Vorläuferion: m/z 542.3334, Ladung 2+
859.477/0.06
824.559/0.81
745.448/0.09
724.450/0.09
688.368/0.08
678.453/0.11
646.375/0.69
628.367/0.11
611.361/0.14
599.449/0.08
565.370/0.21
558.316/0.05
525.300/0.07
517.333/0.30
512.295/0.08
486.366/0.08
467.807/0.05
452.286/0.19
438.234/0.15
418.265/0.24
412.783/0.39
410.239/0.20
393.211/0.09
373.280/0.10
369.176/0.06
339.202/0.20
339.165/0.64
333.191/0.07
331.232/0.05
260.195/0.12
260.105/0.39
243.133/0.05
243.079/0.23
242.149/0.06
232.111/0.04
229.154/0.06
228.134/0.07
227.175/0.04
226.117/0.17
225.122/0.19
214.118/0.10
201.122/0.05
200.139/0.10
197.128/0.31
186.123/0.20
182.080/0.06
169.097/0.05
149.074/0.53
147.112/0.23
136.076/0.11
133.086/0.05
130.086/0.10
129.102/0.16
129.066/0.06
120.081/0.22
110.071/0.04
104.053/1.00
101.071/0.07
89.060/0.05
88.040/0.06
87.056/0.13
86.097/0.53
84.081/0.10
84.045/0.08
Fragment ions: y1 = 147.112 | y2 = 260.195 | y3 = 373.280 | y4 = 486.366 | y5 = 599.449 | y7 = 824.559 | y7^2+ = 412.783 | b2 = 260.105 | y1-H2O = 129.102 | y1-NH3 = 130.086 | b2-NH3 = 243.079 | a2 = 232.111 | internal PQI = 339.202 | internal PQII = 452.286 | internal PQIIL = 565.370 | internal PQIILL = 678.453 | Imm-Q-NH3 = 84.045 | Imm-K-NH3 = 84.081 | Imm-L/I = 86.097 | Imm-Q = 101.071 | Imm-M = 104.053
Best candidate: MQPQIILLK, 99%
Modifications: none | Formula: C50H90N12O12S | Monoisotopic mass: 1082.6522 Da | Precursor mass error: +0.1 ppm | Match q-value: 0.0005 | Source protein: T-complex protein 1 subunit eta (NEZAVI_LOCUS1167, A0A9P0DZX5) | Measured neutral mass: 1082.652 Da

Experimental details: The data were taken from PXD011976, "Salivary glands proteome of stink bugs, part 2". Material from Nezara viridula was analysed. Proteolytic enzyme: trypsin. The instrument in this experiment was Q Exactive Plus.